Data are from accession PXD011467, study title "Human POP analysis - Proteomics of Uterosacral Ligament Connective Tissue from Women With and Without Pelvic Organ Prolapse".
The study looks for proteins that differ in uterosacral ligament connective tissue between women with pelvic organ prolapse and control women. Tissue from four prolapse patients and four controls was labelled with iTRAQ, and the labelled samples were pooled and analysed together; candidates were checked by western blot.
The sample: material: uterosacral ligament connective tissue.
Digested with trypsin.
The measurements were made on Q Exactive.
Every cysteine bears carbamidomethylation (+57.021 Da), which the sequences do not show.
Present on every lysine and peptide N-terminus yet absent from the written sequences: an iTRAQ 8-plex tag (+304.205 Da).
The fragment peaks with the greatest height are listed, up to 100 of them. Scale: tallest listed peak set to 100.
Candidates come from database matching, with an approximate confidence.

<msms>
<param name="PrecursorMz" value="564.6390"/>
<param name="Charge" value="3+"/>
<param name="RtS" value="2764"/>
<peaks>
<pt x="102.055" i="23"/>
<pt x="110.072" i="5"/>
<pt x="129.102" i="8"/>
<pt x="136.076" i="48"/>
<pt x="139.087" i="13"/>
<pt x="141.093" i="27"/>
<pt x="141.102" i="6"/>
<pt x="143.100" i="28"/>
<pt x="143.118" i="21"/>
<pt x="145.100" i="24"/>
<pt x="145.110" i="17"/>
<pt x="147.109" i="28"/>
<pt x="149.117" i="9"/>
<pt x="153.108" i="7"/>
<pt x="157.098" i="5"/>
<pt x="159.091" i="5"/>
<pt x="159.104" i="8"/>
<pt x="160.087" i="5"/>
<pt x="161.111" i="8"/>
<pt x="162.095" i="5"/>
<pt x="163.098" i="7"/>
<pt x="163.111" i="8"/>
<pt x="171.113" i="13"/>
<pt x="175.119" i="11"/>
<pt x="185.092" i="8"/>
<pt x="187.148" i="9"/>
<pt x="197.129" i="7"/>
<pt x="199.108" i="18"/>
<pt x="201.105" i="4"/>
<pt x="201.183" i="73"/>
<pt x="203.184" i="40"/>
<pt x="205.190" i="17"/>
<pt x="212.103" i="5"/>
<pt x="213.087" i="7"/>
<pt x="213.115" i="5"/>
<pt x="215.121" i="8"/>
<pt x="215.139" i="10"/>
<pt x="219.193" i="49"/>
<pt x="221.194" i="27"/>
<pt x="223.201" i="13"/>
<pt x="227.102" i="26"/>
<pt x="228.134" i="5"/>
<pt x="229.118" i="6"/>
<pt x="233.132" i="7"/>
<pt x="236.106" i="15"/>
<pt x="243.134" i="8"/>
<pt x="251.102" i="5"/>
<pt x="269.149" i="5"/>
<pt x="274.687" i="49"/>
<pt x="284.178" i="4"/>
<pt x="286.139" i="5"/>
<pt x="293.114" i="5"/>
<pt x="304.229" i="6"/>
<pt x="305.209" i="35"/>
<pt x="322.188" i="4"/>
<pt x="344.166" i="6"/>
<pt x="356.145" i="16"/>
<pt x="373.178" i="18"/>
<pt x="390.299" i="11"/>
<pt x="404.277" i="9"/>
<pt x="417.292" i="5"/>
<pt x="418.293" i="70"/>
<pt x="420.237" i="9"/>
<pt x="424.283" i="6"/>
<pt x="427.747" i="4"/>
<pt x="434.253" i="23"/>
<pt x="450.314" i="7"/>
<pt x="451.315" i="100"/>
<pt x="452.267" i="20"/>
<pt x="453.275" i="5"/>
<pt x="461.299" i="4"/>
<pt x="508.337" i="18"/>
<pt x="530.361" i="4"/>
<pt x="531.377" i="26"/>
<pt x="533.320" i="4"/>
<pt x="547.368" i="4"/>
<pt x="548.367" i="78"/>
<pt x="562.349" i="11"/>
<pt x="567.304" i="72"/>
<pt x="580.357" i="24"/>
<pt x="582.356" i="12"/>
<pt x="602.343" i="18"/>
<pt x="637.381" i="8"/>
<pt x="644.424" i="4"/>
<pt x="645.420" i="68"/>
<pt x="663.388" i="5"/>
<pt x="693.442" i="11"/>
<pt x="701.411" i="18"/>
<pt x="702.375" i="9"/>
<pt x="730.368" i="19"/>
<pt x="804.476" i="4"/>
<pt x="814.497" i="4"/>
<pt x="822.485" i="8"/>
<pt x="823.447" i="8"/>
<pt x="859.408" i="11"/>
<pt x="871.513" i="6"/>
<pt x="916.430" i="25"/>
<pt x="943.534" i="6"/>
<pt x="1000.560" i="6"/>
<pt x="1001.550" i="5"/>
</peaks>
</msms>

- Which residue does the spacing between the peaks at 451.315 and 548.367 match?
  With a residue mass of 97.053, proline (P) matches the gap of 97.052.

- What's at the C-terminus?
  Lysine, K.

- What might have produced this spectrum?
  FDYEGLDPK
Probability correct: 99%

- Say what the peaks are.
  - 102.055: Imm-E
- 136.076: Imm-Y
- 274.687: y2^2
- 286.139: internal GLD
- 305.209: intact tag
- 424.283: a1
- 451.315: y1
- 530.361: y2-H2O
- 548.367: y2
- 567.304: b2
- 663.388: y3
- 702.375: a3
- 730.368: b3
- 859.408: b4
- 916.430: b5

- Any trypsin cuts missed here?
  There are none.

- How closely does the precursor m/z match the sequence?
  The calculated m/z is 564.6415, so the error is -4.5 ppm.

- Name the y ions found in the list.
  y1, y2 and y3.